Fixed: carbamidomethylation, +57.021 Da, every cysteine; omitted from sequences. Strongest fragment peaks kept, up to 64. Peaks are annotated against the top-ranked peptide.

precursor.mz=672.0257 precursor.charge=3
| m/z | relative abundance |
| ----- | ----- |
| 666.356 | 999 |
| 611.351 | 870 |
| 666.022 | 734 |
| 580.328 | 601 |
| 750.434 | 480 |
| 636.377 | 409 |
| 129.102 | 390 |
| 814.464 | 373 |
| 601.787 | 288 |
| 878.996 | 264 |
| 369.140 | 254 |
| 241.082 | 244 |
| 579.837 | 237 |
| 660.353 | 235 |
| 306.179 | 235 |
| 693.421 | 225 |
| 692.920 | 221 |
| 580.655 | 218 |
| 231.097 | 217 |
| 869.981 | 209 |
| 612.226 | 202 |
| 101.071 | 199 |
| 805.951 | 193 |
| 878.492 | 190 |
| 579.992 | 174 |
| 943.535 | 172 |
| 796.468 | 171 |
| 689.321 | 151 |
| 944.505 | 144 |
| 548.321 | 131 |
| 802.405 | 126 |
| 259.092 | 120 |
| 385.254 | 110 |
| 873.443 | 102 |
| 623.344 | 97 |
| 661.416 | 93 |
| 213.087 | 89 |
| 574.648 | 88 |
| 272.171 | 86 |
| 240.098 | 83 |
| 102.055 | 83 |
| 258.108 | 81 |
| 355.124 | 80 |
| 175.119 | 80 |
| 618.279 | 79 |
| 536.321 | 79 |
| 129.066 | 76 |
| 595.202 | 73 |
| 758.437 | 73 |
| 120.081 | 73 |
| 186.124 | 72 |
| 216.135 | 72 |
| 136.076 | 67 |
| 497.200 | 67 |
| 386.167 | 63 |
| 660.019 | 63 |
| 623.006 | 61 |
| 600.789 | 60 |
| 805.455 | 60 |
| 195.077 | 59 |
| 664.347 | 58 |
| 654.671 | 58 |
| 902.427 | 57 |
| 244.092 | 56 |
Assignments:
| m/z | ion |
|---|---|
| 175.119 | y1 |
| 272.171 | y2 |
| 385.254 | y3 |
| 611.351 | y5 |
| 306.179 | y5++ |
| 796.468 | y7 |
| 943.535 | y8 |
| 536.321 | y9++ |
| 579.837 | y10++ |
| 636.377 | y11++ |
| 692.920 | y12++ |
| 750.434 | y13++ |
| 814.464 | y14++ |
| 878.492 | y15++ |
| 259.092 | b2 |
| 805.455 | y14-H2O++ |
| 805.951 | y14-NH3++ |
| 869.981 | y15-NH3++ |
| 241.082 | b2-H2O |
| 369.140 | b3-H2O |
| 497.200 | b4-H2O |
| 612.226 | b5-H2O |
| 102.055 | a1 |
| 231.097 | a2 |
| 666.022 | precursor-H2O+++ |
| 666.356 | precursor-NH3+++ |
| 186.124 | internal-GK |
| 216.135 | internal-SK |
| 240.098 | internal-EQ-H2O |
| 244.092 | internal-QD |
| 258.108 | internal-EQ |
| 386.167 | internal-EQQ |
| 101.071 | imm Q |
| 120.081 | imm F |
| 693.421 | y12++ 13C |
| 878.996 | y15++ 13C |
Interpretation: EEQQDILSKFGKPELPR (prob. 99%)
Monoisotopic mass: 2013.0531 Da | Precursor mass error: +1.1 ppm | Intensity explained: 69% | Backbone bonds with an ion: 13 of 16 | Source protein: Cyclin-G-associated kinase (GAK, O14976) | Organism: Homo sapiens

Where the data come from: Taxonomy: Homo sapiens. Sample details: material: cultured breast cancer cells. Protein cleavage by trypsin. Fragmentation = HCD.